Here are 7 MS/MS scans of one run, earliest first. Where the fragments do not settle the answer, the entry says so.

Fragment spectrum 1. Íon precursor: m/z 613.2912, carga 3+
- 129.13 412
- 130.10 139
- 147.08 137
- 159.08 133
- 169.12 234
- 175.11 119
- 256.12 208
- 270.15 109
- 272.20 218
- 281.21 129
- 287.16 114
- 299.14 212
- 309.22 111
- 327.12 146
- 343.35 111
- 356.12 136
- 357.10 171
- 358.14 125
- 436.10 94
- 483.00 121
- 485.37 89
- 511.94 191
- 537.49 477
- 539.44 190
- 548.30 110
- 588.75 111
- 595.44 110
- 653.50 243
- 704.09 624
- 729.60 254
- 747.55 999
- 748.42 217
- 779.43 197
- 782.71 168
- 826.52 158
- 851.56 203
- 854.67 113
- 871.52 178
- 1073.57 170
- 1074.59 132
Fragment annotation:
147.08,y1
483.00,y8 2+
539.44,y9 2+
588.75,y10 2+
653.50,y11 2+
436.10,y11 3+
704.09,y12 2+
747.55,y13 2+
782.71,y14 2+
826.52,y15 2+
129.13,y1-H2O
169.12,b2-H2O
256.12,b3-H2O
327.12,b4-H2O
159.08,a2
Possible peptides:
1. EGSASTEVLRTEAEQCK [highly likely]
Taxon: Homo sapiens

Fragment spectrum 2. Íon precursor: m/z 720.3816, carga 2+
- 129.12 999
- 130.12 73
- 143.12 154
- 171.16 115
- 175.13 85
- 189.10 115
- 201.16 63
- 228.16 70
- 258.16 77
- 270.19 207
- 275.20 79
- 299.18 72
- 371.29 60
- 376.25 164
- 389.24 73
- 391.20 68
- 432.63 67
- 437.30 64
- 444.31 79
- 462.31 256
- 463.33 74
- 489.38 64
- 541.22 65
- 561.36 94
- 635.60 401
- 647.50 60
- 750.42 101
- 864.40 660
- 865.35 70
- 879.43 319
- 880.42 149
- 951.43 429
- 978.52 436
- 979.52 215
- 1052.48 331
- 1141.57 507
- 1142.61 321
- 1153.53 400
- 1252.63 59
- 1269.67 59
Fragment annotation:
275.20,y2
376.25,y3
489.38,y4
750.42,y7
879.43,y8
978.52,y9
1141.57,y10
1269.67,y11
635.60,y11 2+
171.16,b2
299.18,b3
462.31,b4
561.36,b5
951.43,b9
129.12,y1-H2O
258.16,y2-NH3
1252.63,y11-NH3
444.31,b4-H2O
143.12,a2
463.33,b4 isotope
979.52,y9 isotope
1142.61,y10 isotope
Possible peptides:
1. AVKYVECSALTQK [highly likely]
Taxon: Homo sapiens

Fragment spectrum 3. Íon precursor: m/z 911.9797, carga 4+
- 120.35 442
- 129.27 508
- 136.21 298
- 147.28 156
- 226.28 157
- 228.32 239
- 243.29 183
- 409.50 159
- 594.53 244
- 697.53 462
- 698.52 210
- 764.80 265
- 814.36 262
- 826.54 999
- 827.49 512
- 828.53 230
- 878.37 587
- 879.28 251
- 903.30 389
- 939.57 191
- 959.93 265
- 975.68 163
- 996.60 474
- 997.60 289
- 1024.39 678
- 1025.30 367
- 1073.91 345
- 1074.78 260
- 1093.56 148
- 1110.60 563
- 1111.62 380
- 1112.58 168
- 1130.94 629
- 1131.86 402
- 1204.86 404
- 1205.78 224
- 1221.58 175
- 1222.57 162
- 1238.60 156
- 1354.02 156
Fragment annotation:
147.28,y1
409.50,y3
594.53,y6
697.53,y7
826.54,y8
939.57,y9
996.60,y10
1110.60,y11
1238.60,y12
1221.58,y22 2+
228.32,b2
975.68,b8
1204.86,b10
764.80,b13 2+
814.36,b14 2+
878.37,b15 2+
959.93,b16 2+
1024.39,b17 2+
1073.91,b18 2+
1130.94,b19 2+
1354.02,b23 2+
903.30,b23 3+
129.27,y1-H2O
120.35,F immonium
136.21,Y immonium
698.52,y7 isotope
827.49,y8 isotope
997.60,y10 isotope
1111.62,y11 isotope
1205.78,b10 isotope
Possible peptides:
1. LNKPFLFDTKPLIVQYEVNFQNGIECGGAYVK [highly likely]
Taxon: Homo sapiens

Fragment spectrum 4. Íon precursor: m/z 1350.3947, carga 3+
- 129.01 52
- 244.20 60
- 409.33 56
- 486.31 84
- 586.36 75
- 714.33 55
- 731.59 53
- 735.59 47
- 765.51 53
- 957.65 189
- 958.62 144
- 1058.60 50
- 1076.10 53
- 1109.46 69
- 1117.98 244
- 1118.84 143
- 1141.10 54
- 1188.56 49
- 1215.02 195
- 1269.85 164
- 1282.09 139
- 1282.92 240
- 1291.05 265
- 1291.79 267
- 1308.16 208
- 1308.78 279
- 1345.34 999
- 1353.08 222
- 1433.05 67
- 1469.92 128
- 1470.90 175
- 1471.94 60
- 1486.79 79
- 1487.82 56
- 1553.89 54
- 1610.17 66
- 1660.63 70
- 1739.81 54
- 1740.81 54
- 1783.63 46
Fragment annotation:
409.33,y3
765.51,y6
1469.92,y12
735.59,y12 2+
1117.98,y19 2+
1269.85,y35 3+
1308.16,y36 3+
244.20,b2
486.31,b5
731.59,b8
1058.60,b11
1486.79,b15
1291.05,b25 2+
129.01,y1-H2O
714.33,b8-NH3
1487.82,b15 isotope
Possible peptides:
1. KDGNASGTTLLEALDCILPPTRPTDKPLRLPLQDVYK [highly likely]

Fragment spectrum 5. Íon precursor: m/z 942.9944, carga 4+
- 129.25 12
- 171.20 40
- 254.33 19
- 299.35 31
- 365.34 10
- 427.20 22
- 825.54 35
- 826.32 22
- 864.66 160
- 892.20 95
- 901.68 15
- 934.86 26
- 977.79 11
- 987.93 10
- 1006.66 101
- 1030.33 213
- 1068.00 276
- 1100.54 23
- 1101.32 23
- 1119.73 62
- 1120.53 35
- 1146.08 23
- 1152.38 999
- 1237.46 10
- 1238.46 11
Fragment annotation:
427.20,y7 2+
825.54,y22 3+
1100.54,y30 3+
171.20,b2-H2O
Possible peptides:
1. STQPGVIASQVLDLRDDEFSVSSVLASDVIHATRR [about even]

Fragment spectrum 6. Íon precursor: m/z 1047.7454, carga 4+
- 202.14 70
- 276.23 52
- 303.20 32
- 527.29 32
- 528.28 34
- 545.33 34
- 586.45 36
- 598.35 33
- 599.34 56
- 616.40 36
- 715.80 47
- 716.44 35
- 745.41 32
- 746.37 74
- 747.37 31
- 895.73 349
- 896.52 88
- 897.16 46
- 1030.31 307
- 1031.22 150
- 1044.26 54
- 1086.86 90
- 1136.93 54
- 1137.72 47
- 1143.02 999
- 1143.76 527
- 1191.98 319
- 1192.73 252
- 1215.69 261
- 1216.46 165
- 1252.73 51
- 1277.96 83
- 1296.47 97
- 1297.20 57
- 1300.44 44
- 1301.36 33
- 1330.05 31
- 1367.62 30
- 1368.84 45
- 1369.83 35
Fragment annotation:
276.23,y2
895.73,y16 2+
1030.31,y19 2+
1086.86,y20 2+
1300.44,y23 2+
1368.84,y24 2+
1191.98,y31 3+
1215.69,y32 3+
202.14,b2
303.20,b3
545.33,b6
616.40,b7
527.29,b6-H2O
528.28,b6-NH3
598.35,b7-H2O
599.34,b7-NH3
745.41,b8-H2O
746.37,b8-NH3
747.37,b8-NH3 isotope
Possible peptides:
1. SNTGGQAFPQCVFDHWQILPGDPFDNSSRPSQVVAETR [highly likely]
Taxon: Homo sapiens

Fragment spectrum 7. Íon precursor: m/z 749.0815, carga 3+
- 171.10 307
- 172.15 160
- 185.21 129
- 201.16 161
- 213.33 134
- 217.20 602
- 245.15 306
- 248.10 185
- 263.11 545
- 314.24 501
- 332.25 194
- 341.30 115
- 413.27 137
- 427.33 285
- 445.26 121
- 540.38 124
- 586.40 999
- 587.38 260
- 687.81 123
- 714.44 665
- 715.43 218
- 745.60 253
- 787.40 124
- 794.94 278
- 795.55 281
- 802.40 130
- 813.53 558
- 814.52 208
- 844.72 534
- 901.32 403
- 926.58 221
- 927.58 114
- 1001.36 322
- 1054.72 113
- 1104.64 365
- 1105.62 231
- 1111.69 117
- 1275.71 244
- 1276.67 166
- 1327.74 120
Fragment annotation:
1104.64,y9
1275.71,y11
687.81,y12 2+
745.60,y13 2+
794.94,y14 2+
844.72,y15 2+
901.32,y16 2+
1001.36,y18 2+
245.15,b2
332.25,b3
445.26,b4
314.24,b3-H2O
427.33,b4-H2O
540.38,b5-H2O
217.20,a2
1105.62,y9 isotope
1276.67,y11 isotope
Possible peptides:
1. MLSLLVVDVGNPEEVRLFSK [almost certain]
Monoisotopic mass: 2244.2188 Da | Taxon: Homo sapiens | Residues the ladder does not order: M1-L2, G10-N11, P12-K20

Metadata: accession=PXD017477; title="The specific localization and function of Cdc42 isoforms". The sample comes from Homo sapiens. The study asks whether the two splice isoforms of CDC42, the ubiquitous (CDC42u) and the brain isoform (CDC42b), bind different partners. GFP-tagged constitutively active forms of each isoform, and a GFP-only control, were expressed in HEK cells and pulled down with GFP-Trap beads. Co-precipitated proteins were identified by LC-MS/MS with 4 replicates per condition. Digestion protease: trypsin. Measured on Orbitrap Fusion (HCD). Expect fragment mass errors of up to 0.5 m/z.